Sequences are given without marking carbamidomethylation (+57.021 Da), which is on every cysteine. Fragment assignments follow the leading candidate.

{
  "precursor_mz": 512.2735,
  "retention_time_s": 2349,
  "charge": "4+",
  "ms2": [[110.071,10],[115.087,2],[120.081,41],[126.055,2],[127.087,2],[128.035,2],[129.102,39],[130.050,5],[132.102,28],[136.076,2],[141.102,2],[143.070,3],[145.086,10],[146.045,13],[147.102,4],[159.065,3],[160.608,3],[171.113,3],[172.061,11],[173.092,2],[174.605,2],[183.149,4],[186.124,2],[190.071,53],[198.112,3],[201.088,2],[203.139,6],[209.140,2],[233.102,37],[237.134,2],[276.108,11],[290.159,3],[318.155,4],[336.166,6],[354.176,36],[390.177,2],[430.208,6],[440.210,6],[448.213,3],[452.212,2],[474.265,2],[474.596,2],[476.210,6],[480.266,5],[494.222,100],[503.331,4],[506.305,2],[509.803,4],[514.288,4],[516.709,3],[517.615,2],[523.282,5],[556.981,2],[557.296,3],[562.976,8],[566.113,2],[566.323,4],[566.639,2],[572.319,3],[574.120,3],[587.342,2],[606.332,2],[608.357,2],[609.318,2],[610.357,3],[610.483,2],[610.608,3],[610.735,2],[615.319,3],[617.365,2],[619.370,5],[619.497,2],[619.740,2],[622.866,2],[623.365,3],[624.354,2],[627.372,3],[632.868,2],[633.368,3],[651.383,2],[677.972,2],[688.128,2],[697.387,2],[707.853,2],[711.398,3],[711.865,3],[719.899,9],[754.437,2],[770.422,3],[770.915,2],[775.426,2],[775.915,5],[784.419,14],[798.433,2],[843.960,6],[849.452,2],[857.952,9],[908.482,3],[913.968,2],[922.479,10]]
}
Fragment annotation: 120.081 = Imm-F; 132.102 = y1; 784.419 = b13^2; 922.479 = b15^2; 857.952 = b14^2; 719.899 = b12^2; 203.139 = y2; 523.282 = b13^3; 480.266 = b12^3; 615.319 = b15^3; 913.968 = b15-NH3^2
Top candidate: QIRQGNTKQRIDEFEAL (very likely)
Mods: none
Elemental formula: C87H144N28O29
Calculated mass: 2045.0654 Da
Matched intensity: 19%
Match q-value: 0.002
From protein: Ezrin (EZR, P15311)
Taxon: Homo sapiens
Measured neutral mass: 2045.065 Da
Order not fixed by the main ion series: Q1-D12

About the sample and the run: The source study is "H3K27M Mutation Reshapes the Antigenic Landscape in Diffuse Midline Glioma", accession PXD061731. The analysed material came from Homo sapiens. Experimental condition: strain: BT245; material: cells; genotype: H3K27M knockout (mutant H3F3A allele disrupted); health: diffuse midline glioma, H3K27-altered; treatment: untreated; medium: tumour stem medium; extract: HLA class I immunoprecipitation (W6/32). Peptides analyzed as is, no protease digest. The instrument in this experiment was Orbitrap Exploris 480; ions were fragmented by HCD.